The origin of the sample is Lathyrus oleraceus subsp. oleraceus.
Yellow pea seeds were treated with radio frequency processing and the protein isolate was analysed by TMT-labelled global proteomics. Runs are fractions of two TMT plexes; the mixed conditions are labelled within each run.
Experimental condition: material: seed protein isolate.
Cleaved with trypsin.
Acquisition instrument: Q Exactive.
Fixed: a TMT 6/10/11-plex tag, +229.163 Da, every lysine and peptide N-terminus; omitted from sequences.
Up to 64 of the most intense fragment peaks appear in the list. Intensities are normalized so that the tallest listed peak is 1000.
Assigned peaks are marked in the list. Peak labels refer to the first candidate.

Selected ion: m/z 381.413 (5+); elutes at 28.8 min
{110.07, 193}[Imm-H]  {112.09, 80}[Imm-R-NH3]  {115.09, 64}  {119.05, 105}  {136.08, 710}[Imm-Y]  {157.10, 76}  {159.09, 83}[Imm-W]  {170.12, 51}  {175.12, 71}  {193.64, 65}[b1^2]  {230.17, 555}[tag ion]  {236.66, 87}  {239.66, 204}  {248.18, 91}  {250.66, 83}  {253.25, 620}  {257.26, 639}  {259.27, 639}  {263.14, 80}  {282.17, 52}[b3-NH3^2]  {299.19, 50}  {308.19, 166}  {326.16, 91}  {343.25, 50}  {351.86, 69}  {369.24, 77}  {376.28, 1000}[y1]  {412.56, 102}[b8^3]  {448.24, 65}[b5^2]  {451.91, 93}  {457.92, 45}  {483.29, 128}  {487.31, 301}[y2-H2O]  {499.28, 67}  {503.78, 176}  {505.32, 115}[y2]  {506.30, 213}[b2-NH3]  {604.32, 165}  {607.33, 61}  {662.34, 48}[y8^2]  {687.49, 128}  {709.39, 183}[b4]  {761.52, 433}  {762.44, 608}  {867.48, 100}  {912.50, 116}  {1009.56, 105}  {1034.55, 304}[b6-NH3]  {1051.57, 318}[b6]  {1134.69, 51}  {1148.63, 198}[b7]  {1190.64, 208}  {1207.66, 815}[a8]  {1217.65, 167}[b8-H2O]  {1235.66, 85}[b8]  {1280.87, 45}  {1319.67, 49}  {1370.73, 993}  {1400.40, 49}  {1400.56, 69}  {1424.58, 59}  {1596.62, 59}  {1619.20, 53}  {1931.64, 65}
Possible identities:
1. RHGEWRPSYEK, 99%
Theoretical neutral mass: 1902.0266 Da; Intensity explained: 44%; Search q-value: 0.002; Measured neutral mass: 1902.029 Da